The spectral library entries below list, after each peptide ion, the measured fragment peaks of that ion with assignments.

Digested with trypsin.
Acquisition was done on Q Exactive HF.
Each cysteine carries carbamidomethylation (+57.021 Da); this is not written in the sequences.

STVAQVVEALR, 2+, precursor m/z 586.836
m/z 171.076 (46) [b2-H2O]
m/z 173.128 (100) [int(TV-CO)]
m/z 175.118 (245) [y1]
m/z 185.164 (999)
m/z 186.123 (94)
m/z 187.143 (157)
m/z 189.086 (105) [b2]
m/z 201.122 (184) [int(TV)]
m/z 213.159 (633)
m/z 270.143 (585) [b3-H2O]
m/z 288.154 (43) [b3]
m/z 317.217 (88)
m/z 359.192 (41) [b4]
m/z 359.238 (104) [y3]
m/z 488.279 (164) [y4]
m/z 686.417 (709) [y6]
m/z 814.475 (607) [y7]
m/z 859.486 (198)
m/z 885.512 (939) [y8]
m/z 958.555 (407)
m/z 959.558 (468)
m/z 984.584 (151) [y9]
Conf.: 99%

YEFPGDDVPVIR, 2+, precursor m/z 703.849
m/z 143.117 (95)
m/z 147.113 (43)
m/z 171.112 (103)
m/z 173.128 (93)
m/z 175.118 (457) [y1]
m/z 185.164 (198) [int(VI-CO)]
m/z 199.179 (90)
m/z 201.122 (195)
m/z 213.158 (101) [int(VI)]
m/z 215.138 (96)
m/z 219.112 (99)
m/z 265.117 (363) [a2]
m/z 288.118 (96)
m/z 293.111 (999) [b2]
m/z 366.180 (157)
m/z 484.262 (733) [y9++]
m/z 484.319 (103) [y4]
m/z 557.797 (183) [y10++]
m/z 583.388 (321) [y5]
m/z 664.364 (94)
m/z 698.420 (97) [y6]
m/z 714.350 (297)
m/z 813.442 (202) [y7]
m/z 828.390 (356)
m/z 853.445 (158) [y8-NH3]
m/z 870.468 (304) [y8]
m/z 927.460 (157)
m/z 967.516 (857) [y9]
Conf.: 99%